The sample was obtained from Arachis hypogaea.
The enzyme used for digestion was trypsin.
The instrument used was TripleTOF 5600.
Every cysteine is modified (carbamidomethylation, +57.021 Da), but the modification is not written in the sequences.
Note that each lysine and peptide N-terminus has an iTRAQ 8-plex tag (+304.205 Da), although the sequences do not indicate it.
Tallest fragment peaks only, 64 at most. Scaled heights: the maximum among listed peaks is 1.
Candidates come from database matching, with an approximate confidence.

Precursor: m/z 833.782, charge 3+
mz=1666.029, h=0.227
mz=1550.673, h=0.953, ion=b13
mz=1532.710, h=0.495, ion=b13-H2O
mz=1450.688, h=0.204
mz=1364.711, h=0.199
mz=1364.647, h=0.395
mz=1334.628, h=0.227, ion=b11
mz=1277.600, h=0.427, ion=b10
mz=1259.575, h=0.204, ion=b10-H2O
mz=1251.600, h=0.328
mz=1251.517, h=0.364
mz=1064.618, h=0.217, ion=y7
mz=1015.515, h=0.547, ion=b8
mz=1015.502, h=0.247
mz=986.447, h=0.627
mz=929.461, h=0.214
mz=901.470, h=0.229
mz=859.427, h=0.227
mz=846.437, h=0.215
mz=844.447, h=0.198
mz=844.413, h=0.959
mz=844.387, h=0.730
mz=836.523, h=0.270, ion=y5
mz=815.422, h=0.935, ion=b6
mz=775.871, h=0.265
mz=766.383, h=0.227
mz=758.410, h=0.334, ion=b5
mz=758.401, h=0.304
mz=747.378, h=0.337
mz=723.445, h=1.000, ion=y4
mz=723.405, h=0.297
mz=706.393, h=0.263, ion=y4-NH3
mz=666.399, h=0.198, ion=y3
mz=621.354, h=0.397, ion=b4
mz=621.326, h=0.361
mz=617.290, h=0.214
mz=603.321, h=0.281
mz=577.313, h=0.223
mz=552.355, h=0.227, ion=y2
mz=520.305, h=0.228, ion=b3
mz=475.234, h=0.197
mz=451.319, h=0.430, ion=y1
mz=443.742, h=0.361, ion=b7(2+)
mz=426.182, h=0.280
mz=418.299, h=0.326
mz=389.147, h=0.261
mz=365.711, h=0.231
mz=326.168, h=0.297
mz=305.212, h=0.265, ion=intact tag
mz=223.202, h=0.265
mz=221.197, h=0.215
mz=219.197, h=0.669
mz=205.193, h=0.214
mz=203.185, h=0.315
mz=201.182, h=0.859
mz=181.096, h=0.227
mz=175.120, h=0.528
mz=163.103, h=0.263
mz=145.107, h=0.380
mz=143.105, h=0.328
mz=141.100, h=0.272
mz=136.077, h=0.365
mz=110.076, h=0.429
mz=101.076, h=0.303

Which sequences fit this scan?
- TGGTHGAEFDGTDLIGNTK [99%]

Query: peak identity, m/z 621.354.
m/z 621.354 is assigned as b4, that is, the first 4 residues (TGGT), charge 1+.

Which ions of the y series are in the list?
y1, y2, y3, y4, y5 and y7.

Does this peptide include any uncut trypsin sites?
Zero missed sites.

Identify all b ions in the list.
b3, b4, b5, b6, b7, b8, b10, b11 and b13.